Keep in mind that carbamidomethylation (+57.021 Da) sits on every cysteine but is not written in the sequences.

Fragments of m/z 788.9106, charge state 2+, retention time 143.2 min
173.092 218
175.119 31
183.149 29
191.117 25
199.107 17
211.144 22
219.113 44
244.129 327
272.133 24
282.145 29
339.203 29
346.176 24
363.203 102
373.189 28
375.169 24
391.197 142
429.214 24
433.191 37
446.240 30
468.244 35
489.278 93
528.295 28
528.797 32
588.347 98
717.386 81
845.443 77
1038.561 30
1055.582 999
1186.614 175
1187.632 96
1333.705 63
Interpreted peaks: 1055.582: y9; 244.129: b3; 173.092: b2; 1186.614: y10; 391.197: b4; 363.203: a4; 588.347: y5; 489.278: y4; 717.386: y6; 845.443: y7; 219.113: internal AF; 468.244: internal PLQE; 528.797: y9++ iso1; 175.119: y1; 1038.561: y9-NH3; 183.149: internal PL-CO; 339.203: internal PLQ; 373.189: b4-H2O; 528.295: y9++; 191.117: internal AF-CO; 272.133: y2-NH3; 211.144: internal PL
Peptide: TAAFMPLQEVSINR (confidence 0.99)
Chemical formula: C69H113N19O21S
Explained intensity: 89%

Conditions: Digestion of the proteins employed trypsin. MS used: Q Exactive.